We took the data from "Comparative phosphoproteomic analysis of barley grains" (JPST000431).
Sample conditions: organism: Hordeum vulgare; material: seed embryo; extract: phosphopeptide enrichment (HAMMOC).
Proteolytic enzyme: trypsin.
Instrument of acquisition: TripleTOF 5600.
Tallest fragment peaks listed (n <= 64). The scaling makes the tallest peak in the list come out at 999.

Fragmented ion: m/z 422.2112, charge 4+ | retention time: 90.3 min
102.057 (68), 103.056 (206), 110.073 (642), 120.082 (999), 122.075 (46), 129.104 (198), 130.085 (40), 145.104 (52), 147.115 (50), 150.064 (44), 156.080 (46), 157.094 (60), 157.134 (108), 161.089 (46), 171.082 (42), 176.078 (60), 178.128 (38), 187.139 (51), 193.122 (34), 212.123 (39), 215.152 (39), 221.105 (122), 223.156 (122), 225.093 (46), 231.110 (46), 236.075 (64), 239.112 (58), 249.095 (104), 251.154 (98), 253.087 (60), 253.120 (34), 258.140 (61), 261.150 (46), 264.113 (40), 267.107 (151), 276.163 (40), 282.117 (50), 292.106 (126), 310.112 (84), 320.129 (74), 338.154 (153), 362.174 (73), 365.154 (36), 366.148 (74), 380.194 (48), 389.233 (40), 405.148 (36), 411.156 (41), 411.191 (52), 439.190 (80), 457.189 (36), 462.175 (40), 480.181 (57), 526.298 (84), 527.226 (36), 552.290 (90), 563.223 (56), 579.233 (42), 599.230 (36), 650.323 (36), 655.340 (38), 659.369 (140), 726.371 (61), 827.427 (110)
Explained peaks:
  110.073 imm(H)
  120.082 imm(F)
  129.104 y1-H2O
  130.085 y1-NH3
  147.115 y1
  310.112 internal-GDH
  320.129 b3
  380.194 internal-EHI
  389.233 y3
  457.189 b4
  526.298 y4
  655.340 y5
  726.371 y6
  827.427 y7
Ranking:
  FGDHTSTITAEHIEK - fairly confident
Mods: none
Formula: C73H112N20O26
Precursor mass error: +5.9 ppm
Intensity explained: 43%
Bond coverage: 8 of 14
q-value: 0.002
Stretches of unproven order: F1-D3, T5-I8, I13-E14